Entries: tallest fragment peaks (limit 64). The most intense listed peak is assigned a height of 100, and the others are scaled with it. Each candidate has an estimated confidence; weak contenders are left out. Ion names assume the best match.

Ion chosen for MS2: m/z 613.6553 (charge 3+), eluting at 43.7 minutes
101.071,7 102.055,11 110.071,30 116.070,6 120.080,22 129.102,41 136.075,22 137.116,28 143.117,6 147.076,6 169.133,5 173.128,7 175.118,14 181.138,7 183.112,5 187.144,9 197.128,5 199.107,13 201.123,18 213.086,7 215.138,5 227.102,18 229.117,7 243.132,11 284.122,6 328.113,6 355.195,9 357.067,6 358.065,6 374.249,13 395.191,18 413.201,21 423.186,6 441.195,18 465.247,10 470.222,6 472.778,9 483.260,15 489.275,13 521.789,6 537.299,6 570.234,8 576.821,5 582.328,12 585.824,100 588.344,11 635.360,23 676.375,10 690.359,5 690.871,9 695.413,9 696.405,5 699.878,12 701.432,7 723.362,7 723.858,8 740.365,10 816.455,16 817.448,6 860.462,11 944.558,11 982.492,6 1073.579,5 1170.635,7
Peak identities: 585.82 -> y10^2+, 635.36 -> y11^2+, 413.20 -> a4, 441.20 -> b4, 816.46 -> y7, 175.12 -> y1, 489.28 -> y4, 374.25 -> y3, 699.88 -> y12^2+, 588.34 -> y5, 102.06 -> immonium E, 944.56 -> y8, 472.78 -> y8^2+, 690.87 -> y12-H2O^2+, 355.20 -> int PEK, 570.23 -> b5, 101.07 -> immonium Q, 1170.64 -> y10, 701.43 -> y6, 328.11 -> b3, 537.30 -> y9^2+, 470.22 -> int PEKD, 423.19 -> b4-H2O, 1073.58 -> y9, 576.82 -> y10-H2O^2+
Peptide: (-17.03)-QDTIEVPEKDLVDKAR - near certain
PTMs: cyclisation to pyroglutamate on the N-terminus
Chemical formula: C79H131N21O29
Calculated monoisotopic mass: 1837.9422 Da
Precursor mass error: +1.0 ppm
Explained intensity: 45%
Bonds covered: 12 of 15
Source protein: DNA replication licensing factor MCM2 (MCM2, P49736)
Location: 855-870
Taxon: Homo sapiens
Precursor neutral mass: 1837.944 Da

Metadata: In terms of species, the sample is from Homo sapiens. Recorded for this sample: material: cell lysate; method: SILAC, Q Exactive; silac pair: MCF-10A vs MCF-7. Dissociation method: HCD.